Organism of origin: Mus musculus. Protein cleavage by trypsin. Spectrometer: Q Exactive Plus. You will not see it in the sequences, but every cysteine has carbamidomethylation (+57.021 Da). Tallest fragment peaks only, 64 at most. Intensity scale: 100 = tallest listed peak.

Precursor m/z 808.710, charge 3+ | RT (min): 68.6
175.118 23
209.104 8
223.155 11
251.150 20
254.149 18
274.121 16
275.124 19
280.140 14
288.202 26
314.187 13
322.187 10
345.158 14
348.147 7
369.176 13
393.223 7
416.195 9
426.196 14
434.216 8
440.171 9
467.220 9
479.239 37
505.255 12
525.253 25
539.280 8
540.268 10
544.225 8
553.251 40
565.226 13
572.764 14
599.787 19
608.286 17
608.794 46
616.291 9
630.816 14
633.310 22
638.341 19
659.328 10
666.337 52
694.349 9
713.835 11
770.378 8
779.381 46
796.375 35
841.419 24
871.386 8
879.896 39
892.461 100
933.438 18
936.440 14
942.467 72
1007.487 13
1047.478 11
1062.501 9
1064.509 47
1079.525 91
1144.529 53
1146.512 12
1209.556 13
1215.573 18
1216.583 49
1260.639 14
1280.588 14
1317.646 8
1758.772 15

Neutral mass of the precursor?
Subtract 1.00728 from the m/z and multiply the result by 3: 2423.108 Da.

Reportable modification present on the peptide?
No, none.

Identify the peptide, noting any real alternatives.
{"ICAAHLPTESEAPNHYQAVCR": 0.99}

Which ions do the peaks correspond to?
y9 (1144.53), b6 (666.34), b5 (553.25), y15^2 (879.90), y6 (796.38), y1 (175.12), y5 (633.31), a6 (638.34), y10 (1215.57), y7 (933.44), y10^2 (608.29), b2 (274.12), y15 (1758.77), b3 (345.16), b12 (1280.59), y9^2 (572.76), y16^2 (936.44), int AAH (280.14), b11 (1209.56), y4 (505.26), y8 (1047.48), int AHL (322.19), y7^2 (467.22), b10-H2O (1062.50), int CAAH (440.17), b4 (416.20), y5-NH3 (616.29), int PTESE (544.23), y15-NH3^2 (871.39), y3 (434.22), int AAHL (393.22)

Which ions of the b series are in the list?
b2, b3, b4, b5, b6, b11 and b12.

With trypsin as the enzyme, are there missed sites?
It has none.

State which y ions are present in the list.
y1, y3, y4, y5, y6, y7, y8, y9, y10, y15 and y16.

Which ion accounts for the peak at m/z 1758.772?
Assignment for m/z 1758.772: y15, i.e. the last 15 residues (PTESEAPNHYQAVCR), charge 1+.